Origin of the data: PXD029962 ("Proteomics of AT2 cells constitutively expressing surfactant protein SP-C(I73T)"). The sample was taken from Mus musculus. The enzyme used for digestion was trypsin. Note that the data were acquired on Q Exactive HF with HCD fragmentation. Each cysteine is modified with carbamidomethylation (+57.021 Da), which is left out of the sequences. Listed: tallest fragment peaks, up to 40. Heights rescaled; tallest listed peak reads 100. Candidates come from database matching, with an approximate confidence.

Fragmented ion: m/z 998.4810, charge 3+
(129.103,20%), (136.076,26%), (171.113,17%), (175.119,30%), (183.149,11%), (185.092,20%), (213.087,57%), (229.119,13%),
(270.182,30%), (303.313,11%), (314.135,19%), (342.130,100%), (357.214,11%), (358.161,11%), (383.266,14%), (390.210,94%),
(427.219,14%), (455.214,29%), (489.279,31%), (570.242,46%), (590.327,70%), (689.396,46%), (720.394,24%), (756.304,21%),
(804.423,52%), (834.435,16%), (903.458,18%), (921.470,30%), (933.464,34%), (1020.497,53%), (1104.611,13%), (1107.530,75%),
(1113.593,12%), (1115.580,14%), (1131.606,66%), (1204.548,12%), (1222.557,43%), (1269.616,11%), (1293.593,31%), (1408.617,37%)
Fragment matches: y1 +R = 175.12 | y3 +SQ = 390.21 | y4 +V = 489.28 | y5 +T = 590.33 | y6 +V = 689.40 | y7 +D = 804.42 | y8 +E = 933.46 | y9 +S = 1020.50 | y10 +S = 1107.53 | y11 +D = 1222.56 | y12 +A = 1293.59 | y13 +D = 1408.62 | b3 +KLD = 357.21 | b6 +SYL = 720.39 | b7 +N = 834.44 | b8 +S = 921.47 | b10 +PL = 1131.61 | y11-H2O = 1204.55 | b4-NH3 = 427.22 | b8-H2O = 903.46 | b10-H2O = 1113.59 | internal SP = 185.09 | internal PD = 213.09 | internal LD = 229.12 | internal PDE = 342.13 | internal DEI = 358.16 | internal LPDE = 455.21 | internal PDEID = 570.24 | Y immonium = 136.08
Candidate: KLDSYLNSPLPDEIDADSSEDVTVSQR, 0.99
Mods: none | Molecular formula: C126H201N33O51 | Calculated monoisotopic mass: 2992.4149 Da | Bond coverage: 17 of 26 | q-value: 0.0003 | Organism: Mus musculus | Stretches of unproven order: K1-D3, S4-L6, P9-L10, P11-I14, S25-Q26